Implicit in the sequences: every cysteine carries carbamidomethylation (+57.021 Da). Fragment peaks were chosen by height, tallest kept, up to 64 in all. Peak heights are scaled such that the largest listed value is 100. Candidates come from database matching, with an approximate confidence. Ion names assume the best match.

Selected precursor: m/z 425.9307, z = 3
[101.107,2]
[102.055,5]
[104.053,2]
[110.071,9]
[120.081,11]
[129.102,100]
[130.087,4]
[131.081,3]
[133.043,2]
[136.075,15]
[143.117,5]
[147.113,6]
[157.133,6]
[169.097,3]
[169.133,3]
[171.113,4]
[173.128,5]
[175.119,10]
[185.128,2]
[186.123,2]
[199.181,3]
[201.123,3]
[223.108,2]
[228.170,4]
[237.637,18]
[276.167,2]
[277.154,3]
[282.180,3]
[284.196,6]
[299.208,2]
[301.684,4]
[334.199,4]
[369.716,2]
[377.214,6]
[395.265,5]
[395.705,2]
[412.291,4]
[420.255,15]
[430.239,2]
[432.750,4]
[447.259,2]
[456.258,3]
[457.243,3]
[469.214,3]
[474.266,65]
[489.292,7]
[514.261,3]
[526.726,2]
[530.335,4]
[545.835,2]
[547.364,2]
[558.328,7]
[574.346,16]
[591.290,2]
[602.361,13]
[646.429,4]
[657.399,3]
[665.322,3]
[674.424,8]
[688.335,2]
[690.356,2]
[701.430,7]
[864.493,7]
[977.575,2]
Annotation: 474.266: y4; 237.637: y4²⁺; 574.346: y10²⁺; 420.255: precursor-NH3³⁺; 136.075: imm Y; 602.361: y5; 175.119: y1; 674.424: b6; 701.430: y6; 489.292: y8²⁺; 558.328: b5-NH3; 864.493: y7; 377.214: y3; 284.196: int GIL; 143.117: int GI-CO; 395.265: b4-NH3; 171.113: int GI; 432.750: y7²⁺; 412.291: b4; 646.429: a6; 301.684: y5²⁺; 228.170: int VK; 282.180: b3-NH3; 457.243: y4-NH3; 456.258: y4-H2O; 169.097: b2-NH3; 277.154: int LY; 657.399: b6-NH3; 447.259: int GILY; 276.167: y2; 299.208: b3; 977.575: y8; 545.835: y9²⁺; 101.107: a1; 186.123: b2
Peptide: KGILYVKPTTR (prob. 0.99)
Error: -0.6 ppm; Intensity explained: 57%; Bond coverage: 10 of 10; Residues whose order the peaks leave open: none

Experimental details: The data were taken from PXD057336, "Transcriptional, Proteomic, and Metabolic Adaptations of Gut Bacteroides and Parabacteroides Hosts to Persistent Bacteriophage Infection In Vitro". Digestion enzyme: trypsin. MS instrument: Orbitrap Exploris 480 | fragmentation: HCD.